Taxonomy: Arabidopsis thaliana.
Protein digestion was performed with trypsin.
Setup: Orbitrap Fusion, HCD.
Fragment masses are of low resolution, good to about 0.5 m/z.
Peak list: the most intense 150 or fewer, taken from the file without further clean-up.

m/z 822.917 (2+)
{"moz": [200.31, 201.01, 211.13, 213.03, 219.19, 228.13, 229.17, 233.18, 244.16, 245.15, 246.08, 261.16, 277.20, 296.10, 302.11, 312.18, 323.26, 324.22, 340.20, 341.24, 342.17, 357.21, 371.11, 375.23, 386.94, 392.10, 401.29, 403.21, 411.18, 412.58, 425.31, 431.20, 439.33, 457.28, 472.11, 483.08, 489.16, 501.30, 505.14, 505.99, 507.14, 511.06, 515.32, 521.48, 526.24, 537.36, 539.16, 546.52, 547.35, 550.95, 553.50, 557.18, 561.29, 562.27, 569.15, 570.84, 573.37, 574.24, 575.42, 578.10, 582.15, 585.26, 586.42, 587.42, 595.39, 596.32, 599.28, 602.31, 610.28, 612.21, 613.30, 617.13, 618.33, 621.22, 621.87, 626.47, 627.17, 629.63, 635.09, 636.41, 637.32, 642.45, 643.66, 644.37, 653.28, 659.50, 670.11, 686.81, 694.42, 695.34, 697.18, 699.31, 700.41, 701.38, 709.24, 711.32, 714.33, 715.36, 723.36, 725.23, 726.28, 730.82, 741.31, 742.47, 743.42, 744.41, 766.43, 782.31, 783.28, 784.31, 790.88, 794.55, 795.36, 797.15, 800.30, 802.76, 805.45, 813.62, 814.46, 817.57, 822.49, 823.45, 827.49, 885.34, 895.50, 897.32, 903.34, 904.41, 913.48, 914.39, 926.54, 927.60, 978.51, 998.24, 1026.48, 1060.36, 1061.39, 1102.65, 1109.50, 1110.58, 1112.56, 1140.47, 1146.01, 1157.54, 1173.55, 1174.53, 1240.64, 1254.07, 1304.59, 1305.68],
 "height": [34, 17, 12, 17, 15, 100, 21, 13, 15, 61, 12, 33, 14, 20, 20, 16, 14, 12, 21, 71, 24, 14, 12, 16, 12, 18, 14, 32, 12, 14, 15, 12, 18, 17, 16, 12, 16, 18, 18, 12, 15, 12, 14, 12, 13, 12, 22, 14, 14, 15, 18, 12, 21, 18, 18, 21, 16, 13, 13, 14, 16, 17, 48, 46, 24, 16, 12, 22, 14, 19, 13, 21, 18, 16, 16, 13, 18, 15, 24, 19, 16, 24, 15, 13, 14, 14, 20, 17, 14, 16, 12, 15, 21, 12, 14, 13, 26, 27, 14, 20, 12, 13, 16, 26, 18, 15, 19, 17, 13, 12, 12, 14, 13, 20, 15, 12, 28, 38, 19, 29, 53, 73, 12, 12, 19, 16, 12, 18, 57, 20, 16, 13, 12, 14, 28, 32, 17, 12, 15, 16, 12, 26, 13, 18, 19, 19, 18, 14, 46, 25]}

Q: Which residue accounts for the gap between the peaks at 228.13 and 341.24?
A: Spacing 113.11 -> leucine or isoleucine (L/I), residue mass 113.08.

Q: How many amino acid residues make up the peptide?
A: Peptide length = 14 residues.

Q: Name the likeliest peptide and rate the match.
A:
1) NLIM(+15.99)EDSPSHIFLL, probability 0.98

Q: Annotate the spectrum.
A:
m/z 200.31: a2
m/z 211.13: b2-NH3
m/z 228.13: b2
m/z 245.15: y2
m/z 323.26: b3-H2O
m/z 341.24: b3
m/z 599.28: b5-H2O
m/z 642.45: y5
m/z 714.33: b6-H2O
m/z 715.36: b6-NH3
m/z 813.62: precursor-H2O(2+)
m/z 895.50: y8-H2O
m/z 913.48: y8
m/z 914.39: y8 iso1
m/z 1140.47: b10
m/z 1157.54: y10
m/z 1304.59: y11
m/z 1305.68: y11 iso1